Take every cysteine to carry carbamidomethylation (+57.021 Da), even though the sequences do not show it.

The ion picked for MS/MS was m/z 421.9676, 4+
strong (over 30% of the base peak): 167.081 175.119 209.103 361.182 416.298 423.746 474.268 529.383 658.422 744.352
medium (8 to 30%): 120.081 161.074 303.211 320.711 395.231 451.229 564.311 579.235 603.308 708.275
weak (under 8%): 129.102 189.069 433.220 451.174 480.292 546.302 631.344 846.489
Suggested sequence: EMAHQELGMELLKR
Chance of being right: 99%
Formula: C71H121N21O22S2; Error: -1.4 ppm; Explained intensity: 53%; Backbone bonds with an ion: 8 of 13; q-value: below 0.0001; Protein match: Translation initiation factor IF-3 (infC, Q88K26); Residues: 138-151; Taxon: Pseudomonas putida; Neutral mass: 1683.841 Da; Residues whose order the peaks leave open: E1-E6
Fragment annotation:
ion	m/z
int. GM-CO	161.074
y1	175.119
int. GM	189.069
int. AH	209.103
y2	303.211
y5-H2O++	320.711
y6++	395.231
y3	416.298
y7++	423.746
b4-H2O	451.174
y8++	480.292
y4	529.383
b5-H2O	579.235
y5	658.422
b6-H2O	708.275
y7	846.489

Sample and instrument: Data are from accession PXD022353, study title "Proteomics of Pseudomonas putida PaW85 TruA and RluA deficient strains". Species sampled: Pseudomonas putida KT2440. Sample details: strain: PaW85 (KT2440 isogenic); material: whole cells; genotype: wild type; medium: M9 glucose + casamino acids; time: mid-log phase. The protease here was trypsin. Data were collected on LTQ Orbitrap XL.